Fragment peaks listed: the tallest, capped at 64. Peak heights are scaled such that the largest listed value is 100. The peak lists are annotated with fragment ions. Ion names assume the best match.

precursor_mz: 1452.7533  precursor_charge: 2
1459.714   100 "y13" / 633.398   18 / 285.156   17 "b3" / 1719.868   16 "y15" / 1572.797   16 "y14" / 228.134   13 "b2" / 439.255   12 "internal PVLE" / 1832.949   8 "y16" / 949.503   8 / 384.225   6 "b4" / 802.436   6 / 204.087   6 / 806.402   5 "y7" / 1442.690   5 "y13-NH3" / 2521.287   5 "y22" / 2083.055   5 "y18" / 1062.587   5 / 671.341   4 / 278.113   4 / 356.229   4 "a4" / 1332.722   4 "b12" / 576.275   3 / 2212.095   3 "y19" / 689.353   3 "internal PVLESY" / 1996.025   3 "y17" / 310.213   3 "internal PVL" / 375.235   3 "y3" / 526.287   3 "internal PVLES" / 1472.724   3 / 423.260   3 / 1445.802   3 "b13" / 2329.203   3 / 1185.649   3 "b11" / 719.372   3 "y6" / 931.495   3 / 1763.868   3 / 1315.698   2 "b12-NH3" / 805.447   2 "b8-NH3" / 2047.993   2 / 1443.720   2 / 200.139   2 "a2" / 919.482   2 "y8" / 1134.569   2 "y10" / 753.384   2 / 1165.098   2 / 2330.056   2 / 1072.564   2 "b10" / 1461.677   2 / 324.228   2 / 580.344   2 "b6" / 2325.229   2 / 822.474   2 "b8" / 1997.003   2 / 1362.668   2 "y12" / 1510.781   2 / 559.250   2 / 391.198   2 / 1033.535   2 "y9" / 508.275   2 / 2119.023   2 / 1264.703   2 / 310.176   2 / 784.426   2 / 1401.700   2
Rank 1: NLGVPVLESYLFIPNNTNLSSQESIR (0.99)
Modified residues: none | Chemical formula: C129H206N34O42 | Calculated monoisotopic mass: 2903.5029 Da | Explained intensity: 72% | Bonds covered: 18 of 25 | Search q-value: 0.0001 | Source protein: Uncharacterized protein (PSYICH_LOCUS4384, A0A9P0CR35) | Position in protein: 1044-1069 | Residues the ladder does not order: N1-L2, P5-V6, S21-E23, S24-R26

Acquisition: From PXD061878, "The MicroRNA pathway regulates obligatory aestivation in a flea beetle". Source organism: Psylliodes chrysocephalus. Proteolytic enzyme: trypsin. Instrument used: Q Exactive. Fragmentation used: HCD.